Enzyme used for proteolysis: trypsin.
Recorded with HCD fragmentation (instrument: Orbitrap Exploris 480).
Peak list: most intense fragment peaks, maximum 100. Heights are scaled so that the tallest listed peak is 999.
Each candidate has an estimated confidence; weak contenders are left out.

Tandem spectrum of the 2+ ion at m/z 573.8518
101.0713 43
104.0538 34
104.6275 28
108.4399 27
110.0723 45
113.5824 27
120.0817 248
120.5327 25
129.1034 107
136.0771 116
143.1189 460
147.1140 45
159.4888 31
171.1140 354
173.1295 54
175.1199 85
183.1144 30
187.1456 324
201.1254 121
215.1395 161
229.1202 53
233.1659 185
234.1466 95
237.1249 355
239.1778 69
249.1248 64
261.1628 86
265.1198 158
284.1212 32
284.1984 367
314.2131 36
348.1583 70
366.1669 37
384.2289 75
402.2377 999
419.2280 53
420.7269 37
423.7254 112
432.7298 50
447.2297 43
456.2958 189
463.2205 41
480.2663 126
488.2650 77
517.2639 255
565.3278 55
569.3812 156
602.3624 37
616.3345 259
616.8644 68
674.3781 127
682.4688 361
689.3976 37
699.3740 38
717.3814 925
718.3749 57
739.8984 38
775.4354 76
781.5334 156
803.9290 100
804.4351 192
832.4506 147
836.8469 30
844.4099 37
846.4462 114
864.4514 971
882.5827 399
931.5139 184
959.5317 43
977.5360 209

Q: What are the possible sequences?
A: {"TYTVILPIAR": "confident, 99%"}

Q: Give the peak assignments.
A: Y immonium at 136.0771 | y1 at 175.1199 | a2 at 237.1249 | b2 at 265.1198 | b3-H2O at 348.1583 | b3 at 366.1669 | b4-H2O at 447.2297 | y4 at 456.2958 | y5 at 569.3812 | y6 at 682.4688 | y7 at 781.5334 | y8 at 882.5827
Probably mixed in: GLLFTVDPASK/2 at m/z 574.33, with y1 at 147.1140 | b2 at 171.1140 | y2 at 234.1466 | b3 at 284.1984 | y4 at 402.2377 | y5 at 517.2639 | y6 at 616.3345 | y7 at 717.3814 | y8 at 864.4514 | y9 at 977.5360